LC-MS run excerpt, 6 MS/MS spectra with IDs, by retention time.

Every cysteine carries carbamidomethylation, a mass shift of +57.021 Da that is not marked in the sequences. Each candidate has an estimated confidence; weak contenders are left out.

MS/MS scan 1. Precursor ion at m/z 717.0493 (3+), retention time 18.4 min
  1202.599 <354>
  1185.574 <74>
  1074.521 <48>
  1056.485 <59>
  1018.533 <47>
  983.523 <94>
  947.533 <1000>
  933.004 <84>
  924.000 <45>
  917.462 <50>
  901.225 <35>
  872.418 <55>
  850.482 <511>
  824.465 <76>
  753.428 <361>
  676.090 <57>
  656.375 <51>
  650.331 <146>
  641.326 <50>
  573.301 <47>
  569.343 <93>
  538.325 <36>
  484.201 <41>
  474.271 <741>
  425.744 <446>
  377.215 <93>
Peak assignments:
569.343  y5
656.375  y6 +S
753.428  y7 +P
377.215  y7^2
850.482  y8 +P
425.744  y8^2
947.533  y9 +P
474.271  y9^2
824.465  y15^2
872.418  b8
1074.521  b10 +TT
1202.599  b11 +K
650.331  b12^2 +P
484.201  b5-H2O
1185.574  b11-NH3
641.326  b12-H2O^2
Likeliest peptide: [Acetyl]-AATSEKQNTTKPPPSPSPLR, 90%
Explained intensity: 88%

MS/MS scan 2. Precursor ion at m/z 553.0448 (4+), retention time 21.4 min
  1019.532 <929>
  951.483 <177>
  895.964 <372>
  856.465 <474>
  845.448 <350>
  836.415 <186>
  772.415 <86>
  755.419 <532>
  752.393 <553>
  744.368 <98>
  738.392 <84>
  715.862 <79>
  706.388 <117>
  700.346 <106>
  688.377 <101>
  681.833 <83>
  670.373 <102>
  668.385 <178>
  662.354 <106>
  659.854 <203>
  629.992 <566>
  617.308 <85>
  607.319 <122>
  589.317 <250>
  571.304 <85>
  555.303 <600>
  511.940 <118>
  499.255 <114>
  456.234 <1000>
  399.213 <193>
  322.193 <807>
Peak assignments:
399.213  y3 +HSR
456.234  y4 +G
555.303  y5 +V
668.385  y6 +L
755.419  y7 +S
856.465  y8 +T
1019.532  y9 +Y
659.854  y12^2 +NGK
752.393  y14^2 +NA
845.448  y16^2 +SV
895.964  y17^2 +T
629.992  y18^3 +P
322.193  b3 +AHL
607.319  b6 +PTS
706.388  b7 +V
738.392  y7-NH3
589.317  b6-H2O
688.377  b7-H2O
499.255  internal PTSVN
Likeliest peptide: AHLPTSVNANGKYTSLVGHSR, 99%
Explained intensity: 85%

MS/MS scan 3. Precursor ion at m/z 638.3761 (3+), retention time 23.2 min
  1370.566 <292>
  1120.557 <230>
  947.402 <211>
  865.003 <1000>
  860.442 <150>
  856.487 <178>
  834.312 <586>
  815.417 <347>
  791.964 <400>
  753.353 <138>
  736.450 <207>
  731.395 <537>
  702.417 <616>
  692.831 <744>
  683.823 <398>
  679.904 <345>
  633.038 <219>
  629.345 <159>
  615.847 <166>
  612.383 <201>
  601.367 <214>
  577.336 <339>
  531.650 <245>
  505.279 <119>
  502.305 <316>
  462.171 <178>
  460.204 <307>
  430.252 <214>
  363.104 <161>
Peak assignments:
502.305  y5
601.367  y6 +V
702.417  y7 +T
615.847  y12^2
679.904  y13^2 +K
736.450  y14^2 +L
865.003  y16^2 +EQ
791.964  y15-NH3^2
856.487  y16-NH3^2
505.279  b9-NH3^2
Likeliest peptide: ALEQLKLTEGKTVAVGQK, 90%
Explained intensity: 39%

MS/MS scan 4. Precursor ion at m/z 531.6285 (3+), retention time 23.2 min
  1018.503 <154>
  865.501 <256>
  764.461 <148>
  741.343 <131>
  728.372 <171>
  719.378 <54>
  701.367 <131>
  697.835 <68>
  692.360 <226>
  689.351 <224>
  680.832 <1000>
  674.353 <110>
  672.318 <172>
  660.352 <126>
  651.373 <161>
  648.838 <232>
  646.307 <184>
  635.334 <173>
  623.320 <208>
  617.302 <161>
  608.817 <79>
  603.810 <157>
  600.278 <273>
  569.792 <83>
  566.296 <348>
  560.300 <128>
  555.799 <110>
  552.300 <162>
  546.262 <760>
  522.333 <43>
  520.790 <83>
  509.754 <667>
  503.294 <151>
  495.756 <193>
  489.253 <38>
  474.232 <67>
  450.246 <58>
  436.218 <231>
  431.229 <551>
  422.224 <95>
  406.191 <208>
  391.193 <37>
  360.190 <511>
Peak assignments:
522.333  y4
651.373  y5 +E
764.461  y6 +I
865.501  y7 +T
600.278  b6
728.372  b7 +K
674.353  b12^2
660.352  y12-H2O^2
Likeliest peptide: RVGDDGKTIEYLVK, 90%
Explained intensity: 14%

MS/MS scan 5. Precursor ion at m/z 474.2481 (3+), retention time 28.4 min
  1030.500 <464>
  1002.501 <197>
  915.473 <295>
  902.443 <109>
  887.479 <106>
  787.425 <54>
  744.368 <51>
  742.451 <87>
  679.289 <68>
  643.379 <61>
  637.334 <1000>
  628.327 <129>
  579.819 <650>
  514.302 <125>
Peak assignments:
643.379  y6
742.451  y7 +V
514.302  y9^2 +ER
579.819  y10^2 +M
637.334  y11^2 +D
679.289  b5
628.327  y11-H2O^2
Likeliest peptide: FDMERVLGTQPK, 90%
Explained intensity: 62%

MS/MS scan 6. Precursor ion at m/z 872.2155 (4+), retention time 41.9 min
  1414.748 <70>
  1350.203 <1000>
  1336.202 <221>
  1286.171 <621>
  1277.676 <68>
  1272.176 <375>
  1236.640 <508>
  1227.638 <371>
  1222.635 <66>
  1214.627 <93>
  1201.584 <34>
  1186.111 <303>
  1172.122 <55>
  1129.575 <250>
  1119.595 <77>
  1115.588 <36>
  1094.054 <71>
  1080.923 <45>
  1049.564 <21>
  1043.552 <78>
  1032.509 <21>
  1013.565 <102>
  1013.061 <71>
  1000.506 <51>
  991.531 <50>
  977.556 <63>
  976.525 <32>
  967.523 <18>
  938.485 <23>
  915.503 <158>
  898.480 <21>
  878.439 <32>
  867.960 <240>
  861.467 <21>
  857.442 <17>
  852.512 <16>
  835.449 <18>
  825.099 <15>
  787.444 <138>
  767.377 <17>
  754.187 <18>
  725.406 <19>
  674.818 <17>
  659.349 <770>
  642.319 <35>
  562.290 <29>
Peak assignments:
562.290  y5
659.349  y6 +P
787.444  y7 +K
915.503  y8 +Q
977.556  y18^2
1013.061  y19^2 +A
1080.923  y30^3
674.818  b12^2
1094.054  b20^2
1129.575  b21^2 +A
1186.111  b22^2 +L
1236.640  b23^2 +T
1286.171  b24^2 +V
1350.203  b25^2 +Q
642.319  y6-NH3
898.480  y8-NH3
1227.638  b23-H2O^2
1277.676  b24-NH3^2
867.960  prec-NH3^4
1013.565  y19^2 M+1
Likeliest peptide: MNIDDGRVVSNFIAQALRGEALTVQKPGTQTR, 90%
Explained intensity: 77%

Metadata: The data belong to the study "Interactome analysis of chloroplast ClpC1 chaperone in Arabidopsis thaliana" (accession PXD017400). organism=Arabidopsis thaliana. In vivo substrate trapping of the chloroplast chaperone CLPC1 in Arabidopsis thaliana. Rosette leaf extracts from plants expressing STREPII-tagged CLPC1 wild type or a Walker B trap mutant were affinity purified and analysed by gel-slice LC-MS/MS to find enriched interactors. The digesting enzyme was trypsin. Acquired on Q Exactive.